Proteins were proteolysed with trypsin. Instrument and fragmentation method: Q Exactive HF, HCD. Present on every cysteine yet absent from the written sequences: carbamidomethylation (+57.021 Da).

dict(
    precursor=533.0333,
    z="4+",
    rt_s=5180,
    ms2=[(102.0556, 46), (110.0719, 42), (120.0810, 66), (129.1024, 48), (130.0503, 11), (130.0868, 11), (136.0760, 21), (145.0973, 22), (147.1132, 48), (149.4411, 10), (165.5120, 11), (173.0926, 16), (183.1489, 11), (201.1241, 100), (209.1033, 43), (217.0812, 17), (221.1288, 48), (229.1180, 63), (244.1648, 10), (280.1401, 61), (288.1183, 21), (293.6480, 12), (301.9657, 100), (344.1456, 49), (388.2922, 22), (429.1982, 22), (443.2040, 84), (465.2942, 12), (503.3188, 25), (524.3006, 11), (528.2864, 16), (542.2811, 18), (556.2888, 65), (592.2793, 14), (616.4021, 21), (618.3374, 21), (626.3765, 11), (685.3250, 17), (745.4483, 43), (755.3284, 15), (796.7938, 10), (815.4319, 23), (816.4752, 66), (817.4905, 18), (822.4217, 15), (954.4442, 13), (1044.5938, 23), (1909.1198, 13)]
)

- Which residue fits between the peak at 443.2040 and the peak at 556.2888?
  Gap: 113.0848 | Match: leucine or isoleucine (L/I) | Residue mass: 113.0841

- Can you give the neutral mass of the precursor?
  2128.104 Da, found by subtracting 1.00728 from the m/z and multiplying the difference by 4.

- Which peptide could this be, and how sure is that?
  AHAYLETADLDLAELDIKK
How sure: 0.99
Other contenders: none in contention

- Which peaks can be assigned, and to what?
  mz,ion
201.1241,DL-CO internal
443.2040,b4+
816.4752,y7+
556.2888,b5+
229.1180,DL internal
280.1401,b3+
344.1456,DLD internal
129.1024,y1-H2O+
147.1132,y1+
102.0556,Imm-E
209.1033,b2+
745.4483,y6+
110.0719,Imm-H
503.3188,y4+
1044.5938,y9+
388.2922,y3+
145.0973,TA-CO internal
429.1982,DLAE internal
616.4021,y5+
288.1183,TAD internal
136.0760,Imm-Y
685.3250,b6+
173.0926,TA internal
130.0868,y1-NH3+

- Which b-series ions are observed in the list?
  b2, b3, b4, b5 and b6.

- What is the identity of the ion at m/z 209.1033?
  m/z 209.1033 corresponds to b2+, i.e. the first 2 residues (AH), charge 1+.

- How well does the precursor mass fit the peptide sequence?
  By calculation the m/z is 533.0336, which means an error of -0.5 ppm.